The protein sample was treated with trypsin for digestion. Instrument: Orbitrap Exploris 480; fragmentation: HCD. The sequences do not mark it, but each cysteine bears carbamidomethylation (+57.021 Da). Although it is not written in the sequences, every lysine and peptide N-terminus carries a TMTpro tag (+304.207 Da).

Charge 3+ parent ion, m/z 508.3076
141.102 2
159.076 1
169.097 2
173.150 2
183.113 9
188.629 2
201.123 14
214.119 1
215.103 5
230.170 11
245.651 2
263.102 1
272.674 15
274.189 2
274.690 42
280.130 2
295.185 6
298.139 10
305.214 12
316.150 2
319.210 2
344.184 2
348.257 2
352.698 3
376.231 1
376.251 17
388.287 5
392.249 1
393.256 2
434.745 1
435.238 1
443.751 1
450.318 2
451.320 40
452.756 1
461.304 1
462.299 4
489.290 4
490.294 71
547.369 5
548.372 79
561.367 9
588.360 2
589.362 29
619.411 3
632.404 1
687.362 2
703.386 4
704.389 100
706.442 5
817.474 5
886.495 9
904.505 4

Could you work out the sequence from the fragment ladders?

Taking the precursor at m/z 508.3076 with its charge of 3+, we get a neutral mass of 1521.901 Da.

Reading the y ions from the C-terminus, with water plus a proton (19.018) as the start:
y1 451.320: +432.302 = K(+304.21)
y2 548.372: +97.052 = P
y3 619.411: +71.039 = A
y4 706.442: +87.031 = S
Last y ion to whole peptide (MH+): 816.47 = an open gap

b ladder (N-terminus first), start = proton (1.007):
b1 376.251: +375.244 = A with the terminal +304.21
b2 490.294: +114.043 = N
b3 589.362: +99.068 = V
b4 704.389: +115.027 = D
b5 817.474: +113.085 = L/I
b6 904.505: +87.031 = S
Taking water and the last b ion from MH+ leaves 600.39 = an open gap

Matched to ANVDISAPK, 1521.901 Da calc. The masses do not tell L from I, so that choice is not read from the ladders.

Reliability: near certain, 99%
Ion assignments: [(141.102, "int(AP-CO)"), (159.076, "int(SA)"), (169.097, "int(AP)"), (183.113, "int(IS-H2O)"), (201.123, "int(IS)"), (214.119, "int(NV)"), (215.103, "int(VD)"), (274.690, "y2++"), (298.139, "int(DIS-H2O)"), (305.214, "intact tag"), (316.150, "int(DIS)"), (348.257, "a1+"), (376.251, "b1+"), (451.320, "y1+"), (462.299, "a2+"), (490.294, "b2+"), (548.372, "y2+"), (561.367, "a3+"), (589.362, "b3+"), (619.411, "y3+"), (687.362, "b4-NH3+"), (704.389, "b4+"), (706.442, "y4+"), (817.474, "b5+"), (886.495, "b6-H2O+"), (904.505, "b6+")]